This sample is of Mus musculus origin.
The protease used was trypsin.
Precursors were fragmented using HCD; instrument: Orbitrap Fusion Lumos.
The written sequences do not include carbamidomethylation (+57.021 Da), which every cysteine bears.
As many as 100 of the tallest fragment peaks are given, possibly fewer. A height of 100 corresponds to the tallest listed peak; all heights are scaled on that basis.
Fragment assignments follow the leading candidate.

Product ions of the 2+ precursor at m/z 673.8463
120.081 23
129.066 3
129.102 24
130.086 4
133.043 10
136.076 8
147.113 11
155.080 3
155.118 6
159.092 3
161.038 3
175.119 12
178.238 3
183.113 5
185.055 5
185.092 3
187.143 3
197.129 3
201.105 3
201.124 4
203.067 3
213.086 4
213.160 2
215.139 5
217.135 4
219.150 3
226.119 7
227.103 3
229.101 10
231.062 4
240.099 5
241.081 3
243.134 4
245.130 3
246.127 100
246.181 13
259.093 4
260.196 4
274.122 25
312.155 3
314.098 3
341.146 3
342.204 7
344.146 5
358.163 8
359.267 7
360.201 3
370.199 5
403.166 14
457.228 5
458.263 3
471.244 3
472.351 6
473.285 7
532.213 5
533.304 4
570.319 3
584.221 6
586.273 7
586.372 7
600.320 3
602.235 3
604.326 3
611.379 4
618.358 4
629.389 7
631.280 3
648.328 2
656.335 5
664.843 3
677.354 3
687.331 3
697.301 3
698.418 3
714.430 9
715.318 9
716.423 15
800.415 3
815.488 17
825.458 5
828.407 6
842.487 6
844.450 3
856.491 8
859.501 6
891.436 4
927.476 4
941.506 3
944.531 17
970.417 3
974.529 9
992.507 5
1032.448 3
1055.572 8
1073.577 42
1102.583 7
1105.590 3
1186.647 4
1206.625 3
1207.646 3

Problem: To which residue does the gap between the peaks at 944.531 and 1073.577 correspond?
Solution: A gap of 129.046 fits glutamate (E), residue mass 129.043.

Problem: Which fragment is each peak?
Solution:
147.113 → y1 +K
246.181 → y2 +V
359.267 → y3 +I
472.351 → y4 +L
716.423 → y6 +ED
815.488 → y7 +V
944.531 → y8 +E
1073.577 → y9 +E
1186.647 → y10 +L
274.122 → b2 +CL
403.166 → b3 +E
532.213 → b4 +E
631.280 → b5 +V
129.102 → y1-H2O
130.086 → y1-NH3
698.418 → y6-H2O
1055.572 → y9-H2O
970.417 → b8-H2O
133.043 → a1
246.127 → a2
664.843 → parent-H2O++
213.160 → int(IV)
215.139 → int(LE-CO)
241.081 → int(EE-H2O)
243.134 → int(LE)
259.093 → int(EE)
342.204 → int(DLI)
344.146 → int(VED)
358.163 → int(EEV)
457.228 → int(VEDL)
471.244 → int(LEEV)

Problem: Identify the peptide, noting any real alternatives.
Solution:
1. CLEEVEDLIVK | 0.99
Likely co-fragmented peptide: AADDSKEVESFQQLLNAR, charge 3, m/z 674.34; its peaks: y1 175.119, y3 360.201, y4 473.285, y5 586.372, y6 714.430, y7 842.487, b10 1032.448